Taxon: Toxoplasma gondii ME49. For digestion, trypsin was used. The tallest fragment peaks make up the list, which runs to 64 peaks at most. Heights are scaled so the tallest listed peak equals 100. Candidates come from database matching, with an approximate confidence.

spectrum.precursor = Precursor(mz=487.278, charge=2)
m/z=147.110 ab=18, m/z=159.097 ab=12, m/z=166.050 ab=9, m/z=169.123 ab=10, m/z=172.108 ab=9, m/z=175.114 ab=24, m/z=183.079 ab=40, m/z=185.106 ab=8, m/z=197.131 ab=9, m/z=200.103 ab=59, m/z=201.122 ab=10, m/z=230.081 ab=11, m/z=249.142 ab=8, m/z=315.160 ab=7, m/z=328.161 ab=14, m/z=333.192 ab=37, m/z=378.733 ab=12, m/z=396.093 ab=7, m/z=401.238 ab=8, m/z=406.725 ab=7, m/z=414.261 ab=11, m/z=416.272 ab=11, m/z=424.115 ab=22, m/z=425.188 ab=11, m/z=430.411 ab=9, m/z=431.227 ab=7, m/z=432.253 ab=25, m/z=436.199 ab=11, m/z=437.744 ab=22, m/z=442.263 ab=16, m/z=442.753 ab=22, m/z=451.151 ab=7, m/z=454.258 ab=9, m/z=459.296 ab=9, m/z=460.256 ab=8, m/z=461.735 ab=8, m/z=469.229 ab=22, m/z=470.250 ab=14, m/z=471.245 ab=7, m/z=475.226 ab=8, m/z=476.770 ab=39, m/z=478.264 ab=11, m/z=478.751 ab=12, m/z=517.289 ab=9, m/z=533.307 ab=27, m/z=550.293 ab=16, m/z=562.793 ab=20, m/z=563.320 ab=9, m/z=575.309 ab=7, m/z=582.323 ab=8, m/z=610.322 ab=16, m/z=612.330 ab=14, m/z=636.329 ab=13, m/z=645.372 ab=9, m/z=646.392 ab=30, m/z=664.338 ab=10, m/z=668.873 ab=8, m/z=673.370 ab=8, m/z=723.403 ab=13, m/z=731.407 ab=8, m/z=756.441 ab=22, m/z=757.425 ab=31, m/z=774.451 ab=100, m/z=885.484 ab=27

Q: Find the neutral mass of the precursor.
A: Subtract 1.00728 from the m/z and multiply the result by 2: 972.541 Da.

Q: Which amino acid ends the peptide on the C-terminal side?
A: K (lysine).

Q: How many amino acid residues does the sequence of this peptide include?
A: Number of residues: 8.

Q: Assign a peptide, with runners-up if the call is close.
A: AQQLTVWK
Assignment confidence: very strong

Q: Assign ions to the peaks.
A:
172.108: a2
200.103: b2
201.122: internal TV
328.161: b3
333.192: y2
442.263: internal QLTV
442.753: y7-18^2
533.307: y4
646.392: y5
756.441: y6-18
757.425: y6-17
774.451: y6
885.484: y7-17

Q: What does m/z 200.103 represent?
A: At m/z 200.103 the ion is b2, which denotes the first 2 residues (AQ), charge 1+.